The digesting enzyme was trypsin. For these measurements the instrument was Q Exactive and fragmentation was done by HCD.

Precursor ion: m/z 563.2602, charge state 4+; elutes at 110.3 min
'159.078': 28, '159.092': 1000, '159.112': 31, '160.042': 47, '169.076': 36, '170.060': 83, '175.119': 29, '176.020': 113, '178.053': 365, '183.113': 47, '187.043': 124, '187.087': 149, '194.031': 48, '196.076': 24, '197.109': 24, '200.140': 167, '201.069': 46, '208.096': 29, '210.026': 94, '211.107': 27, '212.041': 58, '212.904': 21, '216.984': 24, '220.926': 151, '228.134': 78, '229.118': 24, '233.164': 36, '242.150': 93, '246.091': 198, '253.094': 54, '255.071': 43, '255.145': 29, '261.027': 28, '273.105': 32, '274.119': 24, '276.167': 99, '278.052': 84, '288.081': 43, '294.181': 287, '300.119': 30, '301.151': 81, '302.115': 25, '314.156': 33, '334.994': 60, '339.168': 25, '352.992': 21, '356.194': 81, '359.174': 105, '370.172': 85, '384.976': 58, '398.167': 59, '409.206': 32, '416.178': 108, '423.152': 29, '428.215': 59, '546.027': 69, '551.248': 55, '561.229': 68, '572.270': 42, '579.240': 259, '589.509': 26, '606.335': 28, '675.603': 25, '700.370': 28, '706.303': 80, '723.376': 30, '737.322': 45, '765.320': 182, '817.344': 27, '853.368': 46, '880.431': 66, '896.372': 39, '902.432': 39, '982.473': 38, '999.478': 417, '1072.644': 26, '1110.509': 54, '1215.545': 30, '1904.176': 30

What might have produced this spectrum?
KGDDYWMNLQPSDKYDFK
Probability correct: 99%

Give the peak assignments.
294.181 y2, 409.206 y3, 572.270 y4, 700.370 y5, 902.432 y7, 999.478 y8, 301.151 b3, 416.178 b4, 579.240 b5, 765.320 b6, 896.372 b7, 1110.509 y9-NH3, 398.167 b4-H2O, 561.229 b5-H2O, 551.248 a5, 737.322 a6, 200.140 internal-NL-CO, 228.134 internal-NL, 242.150 internal-LQ, 246.091 internal-MN, 288.081 internal-GDD, 300.119 internal-PSD, 356.194 internal-NLQ, 359.174 internal-MNL, 428.215 internal-PSDK, 706.303 internal-PSDKYD, 159.092 imm. W

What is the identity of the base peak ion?
m/z: 159.092 | Ion: imm. W | Description: the immonium ion of tryptophan

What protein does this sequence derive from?
30s ribosomal protein S17-like protein (LtaPh_3538600, A0A640KTH7, Leishmania tarentolae), residues 289 to 306.

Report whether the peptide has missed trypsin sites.
Cleavage was missed after K1 and K14, for a total of 2.